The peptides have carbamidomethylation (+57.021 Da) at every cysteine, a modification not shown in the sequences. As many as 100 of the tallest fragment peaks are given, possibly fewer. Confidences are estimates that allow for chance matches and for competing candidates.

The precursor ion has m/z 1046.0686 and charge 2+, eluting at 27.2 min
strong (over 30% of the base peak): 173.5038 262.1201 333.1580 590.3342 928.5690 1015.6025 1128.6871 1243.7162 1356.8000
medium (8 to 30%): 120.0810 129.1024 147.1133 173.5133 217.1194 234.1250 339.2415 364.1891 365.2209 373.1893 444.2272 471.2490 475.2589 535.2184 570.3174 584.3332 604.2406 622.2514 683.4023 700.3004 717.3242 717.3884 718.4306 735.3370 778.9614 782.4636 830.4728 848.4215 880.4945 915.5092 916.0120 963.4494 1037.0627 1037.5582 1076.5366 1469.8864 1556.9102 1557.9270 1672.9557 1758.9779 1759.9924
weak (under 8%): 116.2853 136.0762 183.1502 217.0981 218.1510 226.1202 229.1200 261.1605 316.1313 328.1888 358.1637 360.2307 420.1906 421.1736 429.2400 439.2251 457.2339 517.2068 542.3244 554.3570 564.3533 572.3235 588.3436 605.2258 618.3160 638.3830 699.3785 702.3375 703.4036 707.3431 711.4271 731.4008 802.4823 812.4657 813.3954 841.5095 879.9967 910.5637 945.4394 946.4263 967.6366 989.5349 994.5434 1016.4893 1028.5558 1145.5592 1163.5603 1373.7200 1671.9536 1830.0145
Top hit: NFASDSLLDLSPIKPQFAK
Estimated confidence: 0.99
Mods: none | Elemental formula: C96H151N23O29 | Theoretical neutral mass: 2090.1048 Da | Error: +8.5 ppm | Share of listed intensity explained: 69% | Bond coverage: 15 of 18 | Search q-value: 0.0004 | Protein match: 3-isopropylmalate dehydrogenase (LEU2, P04173) | Location: 110-128 | Taxon: Saccharomyces cerevisiae | Cleavage: one end was not made by the enzyme | Order not shown by the fragments: N1-F2, P12-I13, P15-Q16
Peaks accounted for: 147.1133: y1, 218.1510: y2, 365.2209: y3, 590.3342: y5, 718.4306: y6, 928.5690: y8, 1015.6025: y9, 1128.6871: y10, 1243.7162: y11, 1356.8000: y12, 1469.8864: y13, 1556.9102: y14, 778.9614: y14 2+, 1671.9536: y15, 1758.9779: y16, 879.9967: y16 2+, 1830.0145: y17, 915.5092: y17 2+, 262.1201: b2, 333.1580: b3, 420.1906: b4, 535.2184: b5, 622.2514: b6, 735.3370: b7, 848.4215: b8, 963.4494: b9, 1076.5366: b10, 1163.5603: b11, 129.1024: y1-H2O, 316.1313: b3-NH3, 517.2068: b5-H2O, 604.2406: b6-H2O, 605.2258: b6-NH3, 717.3242: b7-H2O, 945.4394: b9-H2O, 946.4263: b9-NH3, 1145.5592: b11-H2O, 234.1250: a2, 707.3431: a7, 1037.0627: p-H2O 2+, 1037.5582: p-NH3 2+, 226.1202: PQ internal, 229.1200: LD internal, 339.2415: PIK internal, 373.1893: PQF internal, 421.1736: FASD internal, 429.2400: DSLL internal, 444.2272: PQFA internal, 564.3533: PIKPQ internal, 711.4271: PIKPQF internal, 120.0810: immonium F, 880.4945: y16 2+ M+1, 916.0120: y17 2+ M+1, 1672.9557: y15 M+1, 1759.9924: y16 M+1

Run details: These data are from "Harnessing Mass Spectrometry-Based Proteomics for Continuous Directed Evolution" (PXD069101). Sample from Saccharomyces cerevisiae. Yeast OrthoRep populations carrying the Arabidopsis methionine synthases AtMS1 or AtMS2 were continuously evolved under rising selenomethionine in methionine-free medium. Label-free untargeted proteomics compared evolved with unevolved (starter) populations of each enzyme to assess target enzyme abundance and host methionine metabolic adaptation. Experimental condition: method: nano C18 LC, Orbitrap Fusion DDA, label-free. The protease here was trypsin. Fragmented using HCD.